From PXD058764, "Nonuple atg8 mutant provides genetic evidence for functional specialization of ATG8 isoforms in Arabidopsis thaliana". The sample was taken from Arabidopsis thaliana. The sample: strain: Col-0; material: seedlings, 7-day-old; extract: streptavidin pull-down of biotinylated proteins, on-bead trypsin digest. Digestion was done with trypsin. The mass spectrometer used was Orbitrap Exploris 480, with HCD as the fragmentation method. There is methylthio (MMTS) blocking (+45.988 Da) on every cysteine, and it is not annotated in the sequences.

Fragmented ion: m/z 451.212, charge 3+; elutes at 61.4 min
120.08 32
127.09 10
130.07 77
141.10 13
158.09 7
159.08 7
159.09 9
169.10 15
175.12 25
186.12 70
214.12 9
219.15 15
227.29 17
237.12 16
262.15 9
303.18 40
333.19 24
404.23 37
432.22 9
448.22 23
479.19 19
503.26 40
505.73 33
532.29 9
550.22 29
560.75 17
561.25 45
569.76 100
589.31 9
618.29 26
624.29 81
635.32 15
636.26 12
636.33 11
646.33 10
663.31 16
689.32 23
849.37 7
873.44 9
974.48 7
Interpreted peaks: 158.09: y1-NH3 | 175.12: y1 | 186.12: a2 | 214.12: b2 | 303.18: y2 | 432.22: y3 | 479.19: b4 | 503.26: y4 | 505.73: y9++ | 550.22: b5 | 560.75: y10-H2O++ | 561.25: y10-NH3++ | 569.76: y10++ | 618.29: y5 | 635.32: a6 | 663.31: b6 | 689.32: y6 | 849.37: b8
Proposed peptide: NVQDAIADAEQR with a sodium ion in place of a proton (+21.982 Da) (unlocalised)
ID confidence: 0.90
Protein match: Keratin, type II cytoskeletal 2 epidermal (KRT2, P35908)